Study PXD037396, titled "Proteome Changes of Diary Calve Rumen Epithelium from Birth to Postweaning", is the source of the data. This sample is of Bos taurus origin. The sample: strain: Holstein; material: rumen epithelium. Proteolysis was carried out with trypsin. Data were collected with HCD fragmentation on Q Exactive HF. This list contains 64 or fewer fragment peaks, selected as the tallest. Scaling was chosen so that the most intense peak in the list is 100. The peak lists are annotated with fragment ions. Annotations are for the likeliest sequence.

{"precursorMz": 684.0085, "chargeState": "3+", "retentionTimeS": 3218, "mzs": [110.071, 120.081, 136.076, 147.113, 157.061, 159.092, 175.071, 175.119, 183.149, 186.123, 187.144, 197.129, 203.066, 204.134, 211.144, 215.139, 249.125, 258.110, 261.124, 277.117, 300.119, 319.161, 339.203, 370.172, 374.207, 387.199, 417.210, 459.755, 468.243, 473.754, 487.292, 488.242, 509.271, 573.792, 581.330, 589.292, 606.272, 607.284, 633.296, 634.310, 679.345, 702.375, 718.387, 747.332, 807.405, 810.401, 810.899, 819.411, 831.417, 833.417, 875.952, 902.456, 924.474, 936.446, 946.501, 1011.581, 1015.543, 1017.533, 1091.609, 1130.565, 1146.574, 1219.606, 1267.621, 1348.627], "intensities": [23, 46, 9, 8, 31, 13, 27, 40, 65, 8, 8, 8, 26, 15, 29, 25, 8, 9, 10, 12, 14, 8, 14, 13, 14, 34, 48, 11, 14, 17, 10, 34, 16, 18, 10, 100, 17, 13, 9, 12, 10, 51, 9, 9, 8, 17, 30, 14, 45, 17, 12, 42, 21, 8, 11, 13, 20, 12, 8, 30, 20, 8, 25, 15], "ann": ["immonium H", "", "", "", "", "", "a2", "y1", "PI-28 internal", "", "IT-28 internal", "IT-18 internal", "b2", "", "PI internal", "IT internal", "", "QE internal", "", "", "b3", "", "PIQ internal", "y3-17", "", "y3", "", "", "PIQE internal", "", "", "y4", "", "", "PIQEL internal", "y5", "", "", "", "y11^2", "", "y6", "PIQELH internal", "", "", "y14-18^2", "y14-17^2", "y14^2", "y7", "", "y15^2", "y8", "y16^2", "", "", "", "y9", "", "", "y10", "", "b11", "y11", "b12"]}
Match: SDPIQELHDLAEITTPDR
Probability: 0.99
PTMs: none
Calculated mass: 2049.0015 Da
Intensity explained: 65%
Backbone bonds with an ion: 13 of 17
Protein: Endoplasmic reticulum resident protein 44 (ERP44, Q3T0L2)
Residues whose order the peaks leave open: S1-D2, Q5-L7, P16-D17